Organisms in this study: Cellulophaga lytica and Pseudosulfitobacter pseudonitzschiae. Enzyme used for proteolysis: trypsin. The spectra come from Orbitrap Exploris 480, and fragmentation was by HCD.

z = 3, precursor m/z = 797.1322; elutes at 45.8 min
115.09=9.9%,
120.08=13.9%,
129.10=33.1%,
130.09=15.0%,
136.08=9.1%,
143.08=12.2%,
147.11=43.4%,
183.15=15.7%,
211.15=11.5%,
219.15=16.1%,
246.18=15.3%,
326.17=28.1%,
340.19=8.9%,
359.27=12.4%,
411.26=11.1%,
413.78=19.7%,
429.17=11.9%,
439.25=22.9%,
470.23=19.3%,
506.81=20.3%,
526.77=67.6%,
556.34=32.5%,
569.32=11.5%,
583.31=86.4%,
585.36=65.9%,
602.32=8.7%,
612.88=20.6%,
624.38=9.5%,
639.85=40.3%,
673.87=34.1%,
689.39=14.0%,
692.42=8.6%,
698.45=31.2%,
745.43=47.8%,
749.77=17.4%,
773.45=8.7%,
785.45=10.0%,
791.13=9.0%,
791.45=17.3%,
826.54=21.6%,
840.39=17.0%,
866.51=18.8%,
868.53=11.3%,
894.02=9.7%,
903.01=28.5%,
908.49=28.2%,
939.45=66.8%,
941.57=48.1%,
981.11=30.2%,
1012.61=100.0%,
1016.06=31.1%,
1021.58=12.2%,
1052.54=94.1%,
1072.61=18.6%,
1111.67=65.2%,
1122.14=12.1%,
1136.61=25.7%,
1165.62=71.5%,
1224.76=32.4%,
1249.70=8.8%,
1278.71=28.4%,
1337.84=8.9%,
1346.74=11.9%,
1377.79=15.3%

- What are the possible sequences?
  {"AAGDNPKDAVLLLVADKLPELVK": "99%"}

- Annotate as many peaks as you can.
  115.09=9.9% a2,
120.08=13.9% unassigned,
129.10=33.1% y1-18,
130.09=15.0% y1-17,
136.08=9.1% unassigned,
143.08=12.2% b2,
147.11=43.4% y1,
183.15=15.7% internal LP-28,
211.15=11.5% internal LP,
219.15=16.1% unassigned,
246.18=15.3% y2,
326.17=28.1% unassigned,
340.19=8.9% internal LPE,
359.27=12.4% y3,
411.26=11.1% unassigned,
413.78=19.7% y7^2,
429.17=11.9% b5,
439.25=22.9% internal PELV,
470.23=19.3% b10^2,
506.81=20.3% y9^2,
526.77=67.6% b11^2,
556.34=32.5% y10^2,
569.32=11.5% unassigned,
583.31=86.4% b12^2,
585.36=65.9% y5,
602.32=8.7% unassigned,
612.88=20.6% y11^2,
624.38=9.5% internal PKDAVL,
639.85=40.3% b13^2,
673.87=34.1% unassigned,
689.39=14.0% b14^2,
692.42=8.6% unassigned,
698.45=31.2% y6,
745.43=47.8% unassigned,
749.77=17.4% y21^3,
773.45=8.7% y22^3,
785.45=10.0% unassigned,
791.13=9.0% precursor-18^3,
791.45=17.3% precursor-17^3,
826.54=21.6% y7,
840.39=17.0% b9,
866.51=18.8% unassigned,
868.53=11.3% y16^2,
894.02=9.7% b18-18^2,
903.01=28.5% b18^2,
908.49=28.2% unassigned,
939.45=66.8% b10,
941.57=48.1% y8,
981.11=30.2% y18^2,
1012.61=100.0% y9,
1016.06=31.1% b20^2,
1021.58=12.2% unassigned,
1052.54=94.1% b11,
1072.61=18.6% b21^2,
1111.67=65.2% y10,
1122.14=12.1% b22^2,
1136.61=25.7% unassigned,
1165.62=71.5% b12,
1224.76=32.4% y11,
1249.70=8.8% unassigned,
1278.71=28.4% b13,
1337.84=8.9% y12,
1346.74=11.9% unassigned,
1377.79=15.3% b14
Another precursor seems to contribute: VFPLDIYPM[+15.9949]QLLK (2+), giving 745.43 y6 | 908.49 y7 | 1021.58 y8 | 1136.61 y9 | 1346.74 y11